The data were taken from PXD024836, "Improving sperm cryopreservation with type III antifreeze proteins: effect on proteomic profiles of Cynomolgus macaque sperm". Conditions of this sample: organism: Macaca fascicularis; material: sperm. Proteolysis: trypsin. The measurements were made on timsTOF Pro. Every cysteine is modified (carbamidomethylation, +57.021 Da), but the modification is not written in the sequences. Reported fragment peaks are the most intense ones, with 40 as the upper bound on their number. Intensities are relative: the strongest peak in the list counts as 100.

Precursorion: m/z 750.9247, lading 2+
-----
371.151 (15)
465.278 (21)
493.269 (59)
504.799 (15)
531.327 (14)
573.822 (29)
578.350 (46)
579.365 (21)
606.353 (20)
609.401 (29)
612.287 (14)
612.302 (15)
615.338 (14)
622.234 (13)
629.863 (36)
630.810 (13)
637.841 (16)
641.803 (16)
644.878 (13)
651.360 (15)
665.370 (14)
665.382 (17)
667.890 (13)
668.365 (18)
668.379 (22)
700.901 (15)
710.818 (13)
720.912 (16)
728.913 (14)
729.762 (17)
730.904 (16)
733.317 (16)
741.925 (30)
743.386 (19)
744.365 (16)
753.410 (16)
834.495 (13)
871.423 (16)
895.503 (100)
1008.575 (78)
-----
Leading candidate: EILHLGGIHTIAAR
Conf.: probable, 90%
Lower-ranked matches: n/a
Modified residues: none | Calculated monoisotopic mass: 1499.8572 Da | Error: -14.9 ppm | Backbone bonds with an ion: 5 of 13 | Neutral mass: 1499.835 Da
Peak assignments: 465.278 a4; 493.269 b4; 504.799 y10++; 531.327 y5; 606.353 b5; 629.863 y12++; 651.360 y6-NH3; 668.379 y6; 741.925 parent-H2O++; 895.503 y9; 1008.575 y10